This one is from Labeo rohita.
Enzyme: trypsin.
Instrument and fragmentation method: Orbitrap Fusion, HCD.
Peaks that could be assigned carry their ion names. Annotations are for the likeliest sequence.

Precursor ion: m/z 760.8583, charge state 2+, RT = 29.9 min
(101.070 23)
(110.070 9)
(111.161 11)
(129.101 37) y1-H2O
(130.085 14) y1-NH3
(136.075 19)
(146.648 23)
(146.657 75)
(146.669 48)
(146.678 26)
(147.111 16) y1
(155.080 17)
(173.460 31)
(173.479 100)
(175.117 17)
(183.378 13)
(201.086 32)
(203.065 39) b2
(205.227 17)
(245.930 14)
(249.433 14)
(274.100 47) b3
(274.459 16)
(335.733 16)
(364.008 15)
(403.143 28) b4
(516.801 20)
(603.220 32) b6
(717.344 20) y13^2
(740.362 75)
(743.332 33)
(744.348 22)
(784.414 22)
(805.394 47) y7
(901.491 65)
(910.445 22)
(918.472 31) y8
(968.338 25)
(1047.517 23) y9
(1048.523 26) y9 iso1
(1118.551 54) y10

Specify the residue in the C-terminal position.
Lysine, written K.

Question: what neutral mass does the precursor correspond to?
The value is 1519.702 Da, the product of (m/z − 1.00728) and 2.

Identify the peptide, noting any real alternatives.
#1 SDAEAEIDVDNSKK (0.99)

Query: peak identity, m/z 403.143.
Assignment for m/z 403.143: b4, i.e. the first 4 residues (SDAE), charge 1+.

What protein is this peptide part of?
Talin-2 isoform X1 (ROHU_036489, A0A498NAK5), residues 845 to 858 (shared; other genes: 2).

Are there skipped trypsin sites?
1; cleavage was missed after K13.